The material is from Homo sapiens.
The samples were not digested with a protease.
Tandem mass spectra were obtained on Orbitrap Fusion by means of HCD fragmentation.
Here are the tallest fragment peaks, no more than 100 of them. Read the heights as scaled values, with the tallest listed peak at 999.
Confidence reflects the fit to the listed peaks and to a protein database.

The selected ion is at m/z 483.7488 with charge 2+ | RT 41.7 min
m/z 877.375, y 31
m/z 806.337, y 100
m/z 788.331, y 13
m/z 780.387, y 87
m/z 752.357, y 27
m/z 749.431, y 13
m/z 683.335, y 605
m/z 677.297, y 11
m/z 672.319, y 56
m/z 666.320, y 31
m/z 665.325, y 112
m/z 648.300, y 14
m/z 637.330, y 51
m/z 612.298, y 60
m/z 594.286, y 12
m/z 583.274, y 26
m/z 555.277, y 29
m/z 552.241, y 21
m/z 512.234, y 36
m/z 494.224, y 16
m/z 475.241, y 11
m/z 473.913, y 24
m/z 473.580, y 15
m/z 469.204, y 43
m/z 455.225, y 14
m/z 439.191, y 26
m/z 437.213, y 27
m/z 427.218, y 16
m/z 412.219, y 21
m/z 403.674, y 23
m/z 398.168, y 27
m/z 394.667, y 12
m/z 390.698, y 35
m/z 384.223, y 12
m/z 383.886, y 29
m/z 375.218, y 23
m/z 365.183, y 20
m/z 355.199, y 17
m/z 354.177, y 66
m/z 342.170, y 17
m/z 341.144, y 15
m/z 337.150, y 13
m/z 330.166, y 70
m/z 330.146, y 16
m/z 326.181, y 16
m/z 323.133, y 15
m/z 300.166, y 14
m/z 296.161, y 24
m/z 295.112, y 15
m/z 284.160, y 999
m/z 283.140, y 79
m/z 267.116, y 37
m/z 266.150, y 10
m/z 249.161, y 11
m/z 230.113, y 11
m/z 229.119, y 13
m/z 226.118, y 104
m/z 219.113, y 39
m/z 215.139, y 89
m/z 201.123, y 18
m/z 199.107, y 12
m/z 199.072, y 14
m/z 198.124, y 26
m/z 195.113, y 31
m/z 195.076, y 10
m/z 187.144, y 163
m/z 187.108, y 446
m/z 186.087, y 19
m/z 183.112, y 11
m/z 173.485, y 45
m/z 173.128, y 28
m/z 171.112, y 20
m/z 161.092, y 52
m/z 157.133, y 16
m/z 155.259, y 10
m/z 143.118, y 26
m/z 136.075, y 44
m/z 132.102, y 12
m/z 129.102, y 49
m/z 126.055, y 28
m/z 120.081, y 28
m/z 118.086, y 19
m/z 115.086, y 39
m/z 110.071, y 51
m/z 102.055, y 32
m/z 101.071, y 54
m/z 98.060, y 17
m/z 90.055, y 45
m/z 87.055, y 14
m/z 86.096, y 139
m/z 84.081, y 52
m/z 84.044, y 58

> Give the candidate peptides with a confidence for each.
TLDPQGAPPA
P(correct): 0.99

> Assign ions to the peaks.
90.06: y1 | 187.11: y2 | 284.16: y3 | 355.20: y4 | 412.22: y5 | 637.33: y7 | 752.36: y8 | 215.14: b2 | 330.17: b3 | 427.22: b4 | 555.28: b5 | 612.30: b6 | 683.34: b7 | 780.39: b8 | 266.15: y3-H2O | 594.29: b6-H2O | 665.33: b7-H2O | 187.14: a2 | 186.09: internal QG | 195.11: internal PP | 198.12: internal PQ-CO | 201.12: internal LD-CO | 226.12: internal PQ | 229.12: internal LD | 283.14: internal PQG | 341.14: internal DPQ | 354.18: internal PQGA | 398.17: internal DPQG | 84.04: immonium Q-NH3 | 86.10: immonium L/I | 101.07: immonium Q
Probable co-eluting peptide: YMPPTSEAA (2+), giving 161.09: y2 | 295.11: b2 | 672.32: y7 | 677.30: b6 | 806.34: b7 | 877.38: b8